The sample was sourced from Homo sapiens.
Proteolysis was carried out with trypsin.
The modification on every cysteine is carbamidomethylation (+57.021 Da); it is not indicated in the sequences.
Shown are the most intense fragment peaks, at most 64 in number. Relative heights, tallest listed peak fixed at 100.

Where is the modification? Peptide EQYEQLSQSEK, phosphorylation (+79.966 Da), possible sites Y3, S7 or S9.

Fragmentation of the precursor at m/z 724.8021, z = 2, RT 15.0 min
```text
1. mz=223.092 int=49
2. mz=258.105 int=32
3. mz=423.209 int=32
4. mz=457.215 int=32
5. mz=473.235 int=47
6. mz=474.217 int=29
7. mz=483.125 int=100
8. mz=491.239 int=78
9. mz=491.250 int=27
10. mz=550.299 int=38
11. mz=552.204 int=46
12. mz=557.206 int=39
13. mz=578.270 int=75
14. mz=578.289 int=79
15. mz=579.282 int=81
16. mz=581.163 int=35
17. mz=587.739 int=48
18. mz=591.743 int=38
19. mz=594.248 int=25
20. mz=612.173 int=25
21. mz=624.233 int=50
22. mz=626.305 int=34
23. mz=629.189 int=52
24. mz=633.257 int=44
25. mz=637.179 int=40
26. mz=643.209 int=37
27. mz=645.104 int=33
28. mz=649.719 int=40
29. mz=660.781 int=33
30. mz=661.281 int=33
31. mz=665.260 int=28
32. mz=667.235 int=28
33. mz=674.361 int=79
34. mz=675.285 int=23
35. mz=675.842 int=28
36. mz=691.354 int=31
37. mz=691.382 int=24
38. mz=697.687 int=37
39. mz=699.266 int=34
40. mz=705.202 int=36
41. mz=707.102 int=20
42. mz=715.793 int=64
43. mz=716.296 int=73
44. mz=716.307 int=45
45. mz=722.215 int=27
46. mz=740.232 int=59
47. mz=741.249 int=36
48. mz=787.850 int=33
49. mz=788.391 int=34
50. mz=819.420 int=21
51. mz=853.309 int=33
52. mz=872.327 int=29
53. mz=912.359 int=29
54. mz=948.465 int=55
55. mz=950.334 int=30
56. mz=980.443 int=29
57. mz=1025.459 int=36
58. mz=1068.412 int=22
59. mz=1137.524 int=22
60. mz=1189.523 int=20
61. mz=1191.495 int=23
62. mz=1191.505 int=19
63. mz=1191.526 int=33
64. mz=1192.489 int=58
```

The site that agrees with y5 at 578.270, y6 at 691.354 and y8 at 948.465 is Y3 and not S7. A modification at Y3 accounts for y5 at 578.270, y6 at 691.354 and y8 at 948.465, whereas one at S9 does not. The modified residue is Y3: EQY(+79.97)EQLSQSEK.

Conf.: 99%
Fragment assignments:
491.250,y4
578.270,y5
691.354,y6
819.420,y7
948.465,y8
1191.495,y9
258.105,b2
473.235,y4-H2O
474.217,y4-NH3
587.739,y9-NH3(2+)
483.125,b3-H2O
612.173,b4-H2O
740.232,b5-H2O
853.309,b6-H2O
1068.412,b8-H2O
715.793,p-H2O(2+)
716.296,p-NH3(2+)